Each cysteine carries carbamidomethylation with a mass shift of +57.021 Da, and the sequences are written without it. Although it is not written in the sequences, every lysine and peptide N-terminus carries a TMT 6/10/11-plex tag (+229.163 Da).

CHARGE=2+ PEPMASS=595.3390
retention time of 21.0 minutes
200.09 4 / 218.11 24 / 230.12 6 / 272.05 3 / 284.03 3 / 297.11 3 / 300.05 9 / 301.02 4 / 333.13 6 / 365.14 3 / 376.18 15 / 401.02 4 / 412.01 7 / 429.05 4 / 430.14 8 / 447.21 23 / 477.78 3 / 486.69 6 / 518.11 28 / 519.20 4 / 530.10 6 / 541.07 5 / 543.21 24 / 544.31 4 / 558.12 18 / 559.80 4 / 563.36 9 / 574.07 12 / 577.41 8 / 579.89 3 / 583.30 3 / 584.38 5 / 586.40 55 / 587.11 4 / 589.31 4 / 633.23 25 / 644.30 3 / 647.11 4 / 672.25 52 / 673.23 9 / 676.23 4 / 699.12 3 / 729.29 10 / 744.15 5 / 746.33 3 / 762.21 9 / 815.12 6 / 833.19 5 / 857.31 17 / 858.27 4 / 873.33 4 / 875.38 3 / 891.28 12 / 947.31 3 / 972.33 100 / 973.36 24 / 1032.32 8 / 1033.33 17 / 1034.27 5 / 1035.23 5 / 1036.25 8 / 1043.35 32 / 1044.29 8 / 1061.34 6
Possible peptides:
  SILEDLDR, 0.30
  TVIEVDER, 0.15
  another sequence or form, 0.55
More than one peptide fits the precursor and some of the fragments.
Neutral mass: 1188.663 Da
Fragment matches, assuming the first:
* 272.05 = y2-H2O
* 412.01 = b2-H2O
* 430.14 = b2
* 518.11 = y4
* 519.20 = y4 M+1
* 543.21 = b3
* 544.31 = b3 M+1
* 586.40 = parent-H2O++
* 644.30 = a4
* 647.11 = y5
* 672.25 = b4
* 673.23 = b4 M+1
* 873.33 = y7

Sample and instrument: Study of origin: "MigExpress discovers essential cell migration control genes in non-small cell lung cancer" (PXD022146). This sample is of Homo sapiens origin. Proteomes of 54 non-small cell lung cancer cell lines, classed by measured migration speed, were profiled to find genes whose expression differs between fast- and slow-migrating cells. Cell lines were multiplexed with TMT10plex together with a pooled reference, and each plex was fractionated before LC-MS. Urea lysis, in-solution tryptic digestion, SepPAK cleanup, TMT10plex labelling, trimodal mixed-mode fractionation into 32 fractions; DDA multi-notch MS3 on Orbitrap Fusion Lumos, 1 h gradient per fraction. Conditions of this sample: material: cultured cells (cell lysate); medium: RPMI with 10% FBS. The digestion used trypsin. Instrument: Orbitrap Fusion Lumos; fragmentation: CID. Fragment m/z values are accurate only to about 0.5.